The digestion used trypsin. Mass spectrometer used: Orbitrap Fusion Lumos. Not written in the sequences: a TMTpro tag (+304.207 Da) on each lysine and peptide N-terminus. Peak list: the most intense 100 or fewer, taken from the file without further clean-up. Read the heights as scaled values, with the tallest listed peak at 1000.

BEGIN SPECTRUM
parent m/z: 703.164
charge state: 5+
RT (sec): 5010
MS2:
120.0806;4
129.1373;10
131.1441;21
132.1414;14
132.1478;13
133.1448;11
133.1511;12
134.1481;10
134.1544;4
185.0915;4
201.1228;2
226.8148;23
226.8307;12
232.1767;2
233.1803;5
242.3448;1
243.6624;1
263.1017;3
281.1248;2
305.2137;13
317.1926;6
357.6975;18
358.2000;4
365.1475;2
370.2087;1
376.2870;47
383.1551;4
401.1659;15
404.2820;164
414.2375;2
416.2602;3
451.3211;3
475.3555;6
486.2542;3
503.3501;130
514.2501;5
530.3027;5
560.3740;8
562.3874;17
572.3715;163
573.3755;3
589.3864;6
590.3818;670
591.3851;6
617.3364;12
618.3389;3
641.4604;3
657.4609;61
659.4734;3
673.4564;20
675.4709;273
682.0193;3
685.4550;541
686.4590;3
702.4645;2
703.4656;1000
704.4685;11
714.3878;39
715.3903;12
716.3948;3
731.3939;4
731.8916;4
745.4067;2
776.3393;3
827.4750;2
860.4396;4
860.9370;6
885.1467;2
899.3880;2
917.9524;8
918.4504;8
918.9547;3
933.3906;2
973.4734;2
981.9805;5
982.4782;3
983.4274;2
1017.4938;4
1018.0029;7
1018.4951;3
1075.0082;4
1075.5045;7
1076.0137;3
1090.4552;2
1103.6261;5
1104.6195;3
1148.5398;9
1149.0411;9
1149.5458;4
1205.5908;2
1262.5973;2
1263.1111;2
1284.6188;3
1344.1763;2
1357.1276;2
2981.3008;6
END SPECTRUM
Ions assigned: y_3 +AAR = 317.1926, y_4 +V = 416.2602, y_5 +N = 530.3027, y_6 +S = 617.3364, y_7 +P = 714.3878, y_7(2+) = 357.6975, y_8 +L = 827.4750, y_8(2+) = 414.2375, y_13(2+) = 731.3939, y_15(2+) +EE = 860.4396, y_16(2+) +D = 917.9524, y_17(2+) +Q = 981.9805, y_18(2+) +A = 1017.4938, y_19(2+) +D = 1075.0082, y_20(2+) +F = 1148.5398, y_22(2+) +DI = 1262.5973, b_1 +V = 404.2820, b_2 +V = 503.3501, b_3 +S = 590.3818, b_8 = 1103.6261, b_3-H2O = 572.3715, b_4-H2O = 685.4550, b_20-H2O(2+) = 1284.6188, a_1 = 376.2870, a_2 = 475.3555, a_3 = 562.3874, int(PS) = 185.0915, int(SL) = 201.1228, int(FD) = 263.1017, int(PSTD) = 401.1659, int(PSTDI) = 514.2501, immonium F = 120.0806, tag ion = 305.2137, tag reporter = 129.1373, tag reporter = 131.1441, tag reporter = 132.1414, tag reporter = 132.1478, tag reporter = 133.1448, tag reporter = 133.1511, tag reporter = 134.1481, tag reporter = 134.1544, y_7(2+)+i = 358.2000, b_3-H2O+i = 573.3755, b_3+i = 591.3851, y_6+i = 618.3389, b_4-H2O+i = 686.4590, y_7+i = 715.3903, y_7+2i = 716.3948, y_13(2+)+i = 731.8916, y_15(2+)+i = 860.9370, y_16(2+)+i = 918.4504, y_16(2+)+2i = 918.9547, y_17(2+)+i = 982.4782, y_18(2+)+i = 1018.0029, y_19(2+)+i = 1075.5045, y_19(2+)+2i = 1076.0137, y_20(2+)+i = 1149.0411, y_20(2+)+2i = 1149.5458
Ranking: {"VVSLPSTDIFDAQDEEYRESVLPSNVAAR": "high, 90%"}
Share of listed intensity explained: 59% | Cleavages seen: 18 of 28 | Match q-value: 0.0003 | Residues whose order the peaks leave open: L4-T7, Y17-V21, A27-R29